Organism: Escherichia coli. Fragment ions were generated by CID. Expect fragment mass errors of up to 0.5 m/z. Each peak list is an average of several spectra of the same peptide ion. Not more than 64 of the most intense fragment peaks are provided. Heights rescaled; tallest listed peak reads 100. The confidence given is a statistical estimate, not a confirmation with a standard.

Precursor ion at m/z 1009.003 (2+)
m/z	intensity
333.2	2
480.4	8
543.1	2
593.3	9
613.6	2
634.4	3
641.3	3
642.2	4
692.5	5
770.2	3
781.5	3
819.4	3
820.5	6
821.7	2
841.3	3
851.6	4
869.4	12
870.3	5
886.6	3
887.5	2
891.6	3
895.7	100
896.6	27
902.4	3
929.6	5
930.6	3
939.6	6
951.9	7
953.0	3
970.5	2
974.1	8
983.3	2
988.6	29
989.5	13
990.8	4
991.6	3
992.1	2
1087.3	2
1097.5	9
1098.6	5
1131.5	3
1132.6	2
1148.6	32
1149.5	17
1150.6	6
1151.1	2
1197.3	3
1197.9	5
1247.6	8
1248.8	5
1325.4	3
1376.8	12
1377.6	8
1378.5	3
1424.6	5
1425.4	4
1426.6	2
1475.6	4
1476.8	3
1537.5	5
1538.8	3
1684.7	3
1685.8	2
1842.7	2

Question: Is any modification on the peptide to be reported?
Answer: Yes, it carries carbamidomethylation on C6 and carbamidomethylation on C10.

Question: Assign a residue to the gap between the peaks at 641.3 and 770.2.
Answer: A gap of 128.9 fits glutamate (E), residue mass 129.0.

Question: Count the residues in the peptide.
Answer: Residue count: 20.

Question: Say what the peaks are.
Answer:
ion	m/z
y3	333.2
y4	480.4
y5	593.3
b7	641.3
y6	692.5
b8	770.2
y8	820.5
b9-18	851.6
b9	869.4
b9 13C	870.3
y9	891.6
y17^2	895.7
y10-18	970.5
y10	988.6
y10 13C	989.5
y11-17	1131.5
y11-17 13C	1132.6
y11	1148.6
y11 13C	1149.5
y12	1247.6
y13	1376.8
b15	1424.6
b15 13C	1425.4
b17	1684.7
b17 13C	1685.8

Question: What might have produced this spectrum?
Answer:
#1 GGLPGC(+57.02)VEVC(+57.02)PAGAVIFGTR (prob. 99%)